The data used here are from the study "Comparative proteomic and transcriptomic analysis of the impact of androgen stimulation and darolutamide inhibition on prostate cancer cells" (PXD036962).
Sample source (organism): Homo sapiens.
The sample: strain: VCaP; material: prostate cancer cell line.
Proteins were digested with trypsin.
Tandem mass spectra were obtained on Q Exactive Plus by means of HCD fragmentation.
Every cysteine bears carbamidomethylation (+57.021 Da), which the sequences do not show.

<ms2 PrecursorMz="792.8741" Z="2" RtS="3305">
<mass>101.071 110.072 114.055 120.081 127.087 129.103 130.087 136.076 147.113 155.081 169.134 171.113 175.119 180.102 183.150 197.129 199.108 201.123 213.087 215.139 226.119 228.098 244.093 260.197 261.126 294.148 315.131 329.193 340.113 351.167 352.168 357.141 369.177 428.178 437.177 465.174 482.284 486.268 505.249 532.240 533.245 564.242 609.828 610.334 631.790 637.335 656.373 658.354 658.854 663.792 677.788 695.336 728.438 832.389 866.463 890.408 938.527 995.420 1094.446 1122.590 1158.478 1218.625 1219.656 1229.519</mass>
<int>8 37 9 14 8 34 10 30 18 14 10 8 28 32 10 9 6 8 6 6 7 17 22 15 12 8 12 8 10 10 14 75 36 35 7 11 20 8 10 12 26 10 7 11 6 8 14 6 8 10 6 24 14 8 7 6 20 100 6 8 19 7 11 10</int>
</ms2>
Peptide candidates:
* LM[Oxidation]SELYHPDDHVL: 90%
Modified residues: oxidation on M2
Explained intensity: 13%
From protein: Translation initiation factor eIF2B subunit beta (EIF2B2, P49770)
Organism: Homo sapiens
Order taken from the database: L1-M2, S3-Y6, P8-H11, V12-L13
Peak assignments: 110.07 [imm. H]; 136.08 [imm. Y]; 197.13 [b2-CH4SO]; 261.13 [b2]; 677.79 [b11++]; 695.34 [y6]; 832.39 [y7]; 890.41 [b7]